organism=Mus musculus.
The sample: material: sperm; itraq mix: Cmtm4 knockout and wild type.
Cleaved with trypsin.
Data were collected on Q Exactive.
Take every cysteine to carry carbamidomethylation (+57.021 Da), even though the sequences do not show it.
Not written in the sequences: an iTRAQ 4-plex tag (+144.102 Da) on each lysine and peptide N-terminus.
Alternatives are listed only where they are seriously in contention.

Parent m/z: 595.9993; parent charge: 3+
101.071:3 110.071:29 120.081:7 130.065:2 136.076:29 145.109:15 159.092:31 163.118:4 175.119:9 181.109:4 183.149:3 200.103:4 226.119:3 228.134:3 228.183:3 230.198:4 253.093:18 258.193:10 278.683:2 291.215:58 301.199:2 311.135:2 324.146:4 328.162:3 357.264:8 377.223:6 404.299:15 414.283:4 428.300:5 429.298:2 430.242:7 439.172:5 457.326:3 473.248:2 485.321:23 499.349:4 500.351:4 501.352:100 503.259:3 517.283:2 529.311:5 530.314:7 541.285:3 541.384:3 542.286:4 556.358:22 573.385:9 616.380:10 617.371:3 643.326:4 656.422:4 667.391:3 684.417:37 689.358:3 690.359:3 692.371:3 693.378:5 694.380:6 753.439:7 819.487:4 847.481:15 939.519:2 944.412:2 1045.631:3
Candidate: LVQAQYWHDPIK (near certain)
PTMs: only the fixed ones | Precursor mass error: -3.2 ppm | Share of listed intensity explained: 78% | Backbone bonds with an ion: 11 of 11 | Source protein: Palmitoyl-protein thioesterase 1 (Ppt1, O88531) | Residues: 180-191
Identified fragments:
* 101.071 = imm. Q
* 110.071 = imm. H
* 136.076 = imm. Y
* 145.109 = intact tag
* 159.092 = imm. W
* 200.103 = internal QA
* 228.134 = internal VQ
* 230.198 = a1
* 253.093 = internal HD
* 258.193 = b1
* 291.215 = y1
* 324.146 = internal WH
* 328.162 = internal QAQ
* 357.264 = b2
* 377.223 = y5++
* 404.299 = y2
* 439.172 = internal WHD
* 457.326 = a3
* 485.321 = b3
* 501.352 = y3
* 556.358 = b4
* 616.380 = y4
* 643.326 = b9++
* 656.422 = a5
* 667.391 = b5-NH3
* 684.417 = b5
* 753.439 = y5
* 819.487 = a6
* 847.481 = b6
* 939.519 = y6